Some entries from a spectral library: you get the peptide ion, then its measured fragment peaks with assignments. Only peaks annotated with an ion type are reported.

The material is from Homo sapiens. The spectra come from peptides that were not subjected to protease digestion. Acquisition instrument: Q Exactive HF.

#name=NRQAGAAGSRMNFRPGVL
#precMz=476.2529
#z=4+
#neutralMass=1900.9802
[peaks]
132.102|860 [y1] 155.082|571 [internal PG] 200.106|673 [b3^2+]
271.153|1072 [b2] 399.210|2712 [b3] 442.254|615 [a4]
470.249|887 [b4] 499.273|757 [a5] 510.244|727 [b5-NH3]
527.270|3972 [b5] 557.952|436 [b16^3+] 570.310|1516 [a6]
588.821|919 [y10^2+] 598.308|3073 [b6] 608.328|438 [y11-H2O^2+]
617.331|8603 [y11^2+] 652.848|9999 [y12^2+] 688.371|3506 [y13^2+]
716.881|2546 [y14^2+] 933.501|508 [y8]
Estimated confidence: very strong

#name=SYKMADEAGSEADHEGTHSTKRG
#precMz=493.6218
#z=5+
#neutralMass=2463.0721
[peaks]
187.072|1625 [internal AD] 217.084|1308 [internal SE] 223.108|9999 [a2]
251.103|1280 [b2] 370.520|2010 [y10^3+] 432.539|1501 [y12^3+]
504.571|3615 [y14^3+] 523.573|9220 [y15^3+] 546.279|1887 [y10-H2O^2+]
547.257|4114 [y16^3+] 548.319|4079 [y5] 555.283|4227 [y10^2+]
612.793|2666 [y11^2+] 648.305|7757 [y12^2+] 696.315|2891 [b6]
712.831|2547 [y13^2+] 784.852|3098 [y15^2+] 825.350|3313 [b7]
972.473|1985 [y9]
Estimated confidence: very strong